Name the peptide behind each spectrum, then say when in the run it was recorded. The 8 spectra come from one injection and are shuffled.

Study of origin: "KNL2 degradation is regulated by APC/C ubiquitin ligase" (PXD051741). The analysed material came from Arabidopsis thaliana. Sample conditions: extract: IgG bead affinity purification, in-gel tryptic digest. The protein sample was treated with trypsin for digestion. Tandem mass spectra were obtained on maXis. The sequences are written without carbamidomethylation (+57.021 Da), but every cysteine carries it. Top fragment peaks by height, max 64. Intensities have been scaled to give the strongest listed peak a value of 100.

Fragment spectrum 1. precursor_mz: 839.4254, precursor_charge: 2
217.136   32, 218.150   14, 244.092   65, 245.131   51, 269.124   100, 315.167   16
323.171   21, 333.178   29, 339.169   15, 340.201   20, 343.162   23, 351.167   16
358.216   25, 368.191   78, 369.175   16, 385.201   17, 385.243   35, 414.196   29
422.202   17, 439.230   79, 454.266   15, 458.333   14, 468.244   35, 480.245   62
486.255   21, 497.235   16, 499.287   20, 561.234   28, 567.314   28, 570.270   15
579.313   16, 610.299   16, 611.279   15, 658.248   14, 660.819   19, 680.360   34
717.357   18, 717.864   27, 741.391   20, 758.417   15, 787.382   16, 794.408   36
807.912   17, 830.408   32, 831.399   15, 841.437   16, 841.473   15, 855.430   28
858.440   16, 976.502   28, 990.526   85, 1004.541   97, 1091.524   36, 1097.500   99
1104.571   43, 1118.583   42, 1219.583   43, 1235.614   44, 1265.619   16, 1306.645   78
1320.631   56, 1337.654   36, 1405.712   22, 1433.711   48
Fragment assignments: 458.333 y4; 976.502 y8; 1091.524 y9 +D; 1219.583 y10 +Q; 610.299 y10(2+); 1320.631 y11 +T; 660.819 y11(2+); 1433.711 y12 +L; 717.357 y12(2+); 245.131 b2 +MI; 358.216 b3 +L; 831.399 b7; 480.245 y8-NH3(2+); 340.201 b3-H2O; 217.136 a2; 830.408 precursor-H2O(2+); 717.864 y12(2+) isotope
Likeliest peptide: MILTQDEMEEVVLK (0.99)
Recorded at 45.9 min

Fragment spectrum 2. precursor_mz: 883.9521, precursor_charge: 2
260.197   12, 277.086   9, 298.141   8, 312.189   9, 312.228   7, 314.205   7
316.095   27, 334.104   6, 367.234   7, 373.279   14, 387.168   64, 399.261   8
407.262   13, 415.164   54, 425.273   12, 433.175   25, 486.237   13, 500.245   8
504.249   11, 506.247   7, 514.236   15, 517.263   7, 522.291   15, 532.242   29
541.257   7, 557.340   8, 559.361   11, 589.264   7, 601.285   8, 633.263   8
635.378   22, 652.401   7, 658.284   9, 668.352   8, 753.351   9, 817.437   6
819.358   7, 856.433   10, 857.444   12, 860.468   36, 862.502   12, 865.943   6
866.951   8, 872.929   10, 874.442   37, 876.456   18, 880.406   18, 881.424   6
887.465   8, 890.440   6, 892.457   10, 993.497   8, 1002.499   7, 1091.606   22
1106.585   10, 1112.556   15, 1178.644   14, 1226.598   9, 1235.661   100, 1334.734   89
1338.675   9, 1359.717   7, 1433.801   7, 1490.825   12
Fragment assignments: 260.197 y2 +IK; 407.262 y3 +F; 522.291 y4 +D; 635.378 y5 +L; 862.502 y7 +NI; 1091.606 y9 +TQ; 1178.644 y10 +S; 1235.661 y11 +G; 1334.734 y12 +V; 1433.801 y13 +V; 1490.825 y14 +G; 277.086 b2 +EM(ox); 334.104 b3 +G; 433.175 b4 +V; 532.242 b5 +V; 589.264 b6 +G; 316.095 b3-H2O; 415.164 b4-H2O; 514.236 b5-H2O; 658.284 b7-H2O; 504.249 a5
Likeliest peptide: EM(ox)GVVGSTQNILDFIK (0.99)
Recorded at 49.7 min

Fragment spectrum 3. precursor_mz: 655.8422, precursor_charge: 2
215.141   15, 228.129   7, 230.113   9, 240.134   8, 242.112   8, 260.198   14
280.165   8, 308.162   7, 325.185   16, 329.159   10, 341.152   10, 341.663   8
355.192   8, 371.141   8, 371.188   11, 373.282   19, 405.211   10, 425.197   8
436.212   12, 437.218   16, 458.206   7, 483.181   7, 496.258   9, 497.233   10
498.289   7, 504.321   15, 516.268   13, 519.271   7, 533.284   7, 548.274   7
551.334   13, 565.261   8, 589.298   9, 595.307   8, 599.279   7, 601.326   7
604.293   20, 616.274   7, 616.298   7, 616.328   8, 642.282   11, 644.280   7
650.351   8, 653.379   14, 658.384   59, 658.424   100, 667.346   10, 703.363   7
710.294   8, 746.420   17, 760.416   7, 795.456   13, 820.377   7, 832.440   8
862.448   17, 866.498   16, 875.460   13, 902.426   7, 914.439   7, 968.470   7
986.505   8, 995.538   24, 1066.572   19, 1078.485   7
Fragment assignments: 260.198 y2 +IK; 373.282 y3 +L; 504.321 y4 +M; 746.420 y6 +NQ; 875.460 y7 +E; 308.162 b3 +(pyro)-QPV; 436.212 b4 +Q; 565.261 b5 +E; 986.505 y8-NH3; 280.165 a3
Likeliest peptide: (pyro)-QPVQENQMLIK (0.99)
Recorded at 39.6 min

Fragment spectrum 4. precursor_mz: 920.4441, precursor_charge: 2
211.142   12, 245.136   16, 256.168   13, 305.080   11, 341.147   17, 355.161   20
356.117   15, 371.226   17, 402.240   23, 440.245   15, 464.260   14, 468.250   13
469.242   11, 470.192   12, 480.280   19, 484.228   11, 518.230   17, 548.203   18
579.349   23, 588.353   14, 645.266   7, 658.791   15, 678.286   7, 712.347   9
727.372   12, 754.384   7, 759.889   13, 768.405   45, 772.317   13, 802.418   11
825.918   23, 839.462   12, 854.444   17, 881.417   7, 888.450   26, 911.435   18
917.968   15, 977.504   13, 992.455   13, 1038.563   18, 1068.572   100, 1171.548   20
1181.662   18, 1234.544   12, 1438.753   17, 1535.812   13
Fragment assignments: 480.280 y4; 579.349 y5 +V; 1068.572 y9; 1181.662 y10 +I; 1438.753 y12 +EQ; 1535.812 y13 +P; 768.405 y13(2+); 825.918 y14(2+) +D; 305.080 b2 +(ac)-M(ox)D; 772.317 b6; 759.889 y13-NH3(2+); 888.450 precursor-CH4SO(2+); 911.435 precursor-H2O(2+); 256.168 VVG internal; 355.161 PEQ internal
Likeliest peptide: (ac)-M(ox)DPEQINEFVVGYLK (0.99)
Recorded at 58.3 min

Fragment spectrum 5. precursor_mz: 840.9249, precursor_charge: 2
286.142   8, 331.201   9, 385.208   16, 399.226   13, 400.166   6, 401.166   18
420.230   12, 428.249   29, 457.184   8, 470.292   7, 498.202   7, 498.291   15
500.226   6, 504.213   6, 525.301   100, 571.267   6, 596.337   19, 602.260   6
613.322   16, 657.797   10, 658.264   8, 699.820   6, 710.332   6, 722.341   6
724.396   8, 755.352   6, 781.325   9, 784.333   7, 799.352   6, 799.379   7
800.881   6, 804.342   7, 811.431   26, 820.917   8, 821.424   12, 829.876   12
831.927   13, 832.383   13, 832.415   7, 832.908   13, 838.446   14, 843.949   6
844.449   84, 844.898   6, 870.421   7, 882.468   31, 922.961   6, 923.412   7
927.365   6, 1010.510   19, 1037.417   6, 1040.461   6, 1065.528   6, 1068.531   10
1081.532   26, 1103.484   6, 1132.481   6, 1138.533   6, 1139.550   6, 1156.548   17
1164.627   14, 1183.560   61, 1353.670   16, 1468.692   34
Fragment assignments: 331.201 y3 +PSK; 428.249 y4 +P; 525.301 y5 +P; 596.337 y6 +A; 724.396 y7 +Q; 811.431 y8 +S; 882.468 y9 +A; 1068.531 y11 +GE; 1183.560 y12 +D; 1353.670 y14 +GL; 1468.692 y15 +D; 385.208 b4; 498.291 b5 +L; 613.322 b6 +D; 799.379 b8 +GE; 870.421 b9 +A; 1156.548 b12 +SQA; 1138.533 b12-H2O; 831.927 precursor-H2O(2+); 832.415 precursor-NH3(2+); 401.166 DGLD internal
Likeliest peptide: IVDGLDGEASQAPPPSK (0.99)
Recorded at 30.7 min

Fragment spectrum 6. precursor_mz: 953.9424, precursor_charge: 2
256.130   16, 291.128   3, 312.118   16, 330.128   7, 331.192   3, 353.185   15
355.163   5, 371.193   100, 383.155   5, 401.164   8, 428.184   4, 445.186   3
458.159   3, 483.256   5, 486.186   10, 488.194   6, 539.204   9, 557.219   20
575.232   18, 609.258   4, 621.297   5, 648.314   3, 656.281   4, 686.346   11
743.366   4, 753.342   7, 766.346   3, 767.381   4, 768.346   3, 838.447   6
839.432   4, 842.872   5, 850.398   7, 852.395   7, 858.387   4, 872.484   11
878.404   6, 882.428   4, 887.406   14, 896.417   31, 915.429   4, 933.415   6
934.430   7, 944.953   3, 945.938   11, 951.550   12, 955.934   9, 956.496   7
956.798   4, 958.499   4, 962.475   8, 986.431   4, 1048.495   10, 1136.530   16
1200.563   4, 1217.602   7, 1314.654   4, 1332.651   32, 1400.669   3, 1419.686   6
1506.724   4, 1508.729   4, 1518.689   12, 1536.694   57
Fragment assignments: 371.193 y4; 850.398 y8; 1136.530 y12; 1332.651 y14 +PV; 1419.686 y15 +S; 1506.724 y16 +S; 330.128 b3 +EEA; 401.164 b4 +A; 488.194 b5 +S; 575.232 b6 +S; 858.387 b9 +PVS; 986.431 b11 +GA; 1536.694 b16; 896.417 b19(2+) +PAS; 256.130 y3-H2O; 353.185 y4-H2O; 1217.602 y13-H2O; 1314.654 y14-H2O; 312.118 b3-H2O; 383.155 b4-H2O; 557.219 b6-H2O; 753.342 b8-H2O; 1518.689 b16-H2O; 887.406 b19-H2O(2+); 944.953 precursor-H2O(2+); 483.256 PVSGAA internal
Likeliest peptide: EEAASSPVSGAADHQVPASP (0.99)
Recorded at 30.5 min

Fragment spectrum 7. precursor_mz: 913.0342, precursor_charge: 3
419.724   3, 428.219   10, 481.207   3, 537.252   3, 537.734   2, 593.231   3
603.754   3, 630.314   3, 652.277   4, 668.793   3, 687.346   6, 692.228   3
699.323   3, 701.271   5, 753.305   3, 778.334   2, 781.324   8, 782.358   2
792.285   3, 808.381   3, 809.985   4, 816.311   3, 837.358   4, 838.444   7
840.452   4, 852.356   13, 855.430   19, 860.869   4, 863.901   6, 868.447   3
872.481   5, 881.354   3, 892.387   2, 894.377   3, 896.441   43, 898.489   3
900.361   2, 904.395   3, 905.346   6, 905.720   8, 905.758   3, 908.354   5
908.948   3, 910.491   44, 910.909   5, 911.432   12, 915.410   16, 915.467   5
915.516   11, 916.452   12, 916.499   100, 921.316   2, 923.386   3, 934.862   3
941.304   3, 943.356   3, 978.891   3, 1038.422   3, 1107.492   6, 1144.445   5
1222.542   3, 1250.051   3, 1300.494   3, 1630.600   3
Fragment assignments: 537.252 y5; 652.277 y6 +D; 781.324 y7 +E; 852.356 y8 +A; 923.386 y9 +A; 1038.422 y10 +D; 593.231 y11(2+) +M(ox); 1300.494 y12 +D; 701.271 y13(2+) +T; 1630.600 y15 +ND; 778.334 b7; 1107.492 b10 +TEV; 668.793 b12(2+) +ND; 978.891 b18(2+); 1144.445 b21(2+) +EDS; 934.862 b17-NH3(2+)
Likeliest peptide: EEHPDGLTEVNDTDM(ox)DAAEDSSDTK (0.99)
Recorded at 30.5 min

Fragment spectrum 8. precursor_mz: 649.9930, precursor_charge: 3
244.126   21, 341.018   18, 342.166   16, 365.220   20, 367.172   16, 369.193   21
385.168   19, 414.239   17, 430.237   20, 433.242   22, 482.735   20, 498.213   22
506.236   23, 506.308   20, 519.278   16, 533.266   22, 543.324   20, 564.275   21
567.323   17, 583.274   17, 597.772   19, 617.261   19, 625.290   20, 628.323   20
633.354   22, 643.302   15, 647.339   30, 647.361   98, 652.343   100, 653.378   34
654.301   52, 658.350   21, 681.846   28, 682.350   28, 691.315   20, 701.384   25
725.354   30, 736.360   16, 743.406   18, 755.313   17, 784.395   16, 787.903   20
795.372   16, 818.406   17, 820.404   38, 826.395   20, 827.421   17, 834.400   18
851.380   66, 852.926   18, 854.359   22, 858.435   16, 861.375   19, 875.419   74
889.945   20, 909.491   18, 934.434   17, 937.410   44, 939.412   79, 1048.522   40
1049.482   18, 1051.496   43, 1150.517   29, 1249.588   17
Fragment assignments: 519.278 y4; 1049.482 y9; 1150.517 y10 +T; 1249.588 y11 +V; 625.290 y11(2+); 681.846 y12(2+) +L; 725.354 y13(2+) +S; 818.406 y14(2+) +W; 875.419 y15(2+) +N; 861.375 y7-NH3; 682.350 b6-NH3
Likeliest peptide: VVNWSLVTNGETEEDKK (0.99)
Recorded at 34.3 min